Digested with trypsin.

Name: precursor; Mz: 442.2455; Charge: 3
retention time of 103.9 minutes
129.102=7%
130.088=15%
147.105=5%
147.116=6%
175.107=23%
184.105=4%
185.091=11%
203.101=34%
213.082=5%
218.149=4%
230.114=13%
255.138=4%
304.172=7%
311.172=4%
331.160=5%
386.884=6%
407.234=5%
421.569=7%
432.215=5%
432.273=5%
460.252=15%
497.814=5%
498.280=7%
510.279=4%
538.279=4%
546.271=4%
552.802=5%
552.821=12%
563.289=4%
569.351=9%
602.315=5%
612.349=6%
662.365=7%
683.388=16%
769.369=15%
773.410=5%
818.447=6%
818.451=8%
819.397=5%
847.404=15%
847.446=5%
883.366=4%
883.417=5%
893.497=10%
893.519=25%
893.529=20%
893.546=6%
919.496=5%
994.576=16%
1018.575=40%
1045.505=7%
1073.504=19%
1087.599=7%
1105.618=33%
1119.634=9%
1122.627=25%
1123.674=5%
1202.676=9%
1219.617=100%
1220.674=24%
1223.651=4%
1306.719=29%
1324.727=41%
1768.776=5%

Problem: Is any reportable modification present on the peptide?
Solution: No, none.

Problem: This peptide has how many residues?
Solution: It contains 12 residues.

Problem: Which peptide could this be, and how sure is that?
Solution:
  TTQTPINHTLAK [confident, 99%]

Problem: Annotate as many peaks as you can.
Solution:
147.116: y1
218.149: y2
432.273: y4
569.351: y5
683.388: y6
893.519: y8
994.576: y9
1122.627: y10
1223.651: y11
612.349: y11++
203.101: b2
331.160: b3
432.215: b4
129.102: y1-H2O
130.088: y1-NH3
1105.618: y10-NH3
552.821: y10-H2O++
185.091: b2-H2O
175.107: a2
1324.727: prec
563.289: int. PINHT

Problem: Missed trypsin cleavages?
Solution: None were missed.

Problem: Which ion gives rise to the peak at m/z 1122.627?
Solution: The ion at m/z 1122.627 is y10, corresponding to the last 10 residues (QTPINHTLAK), charge 1+.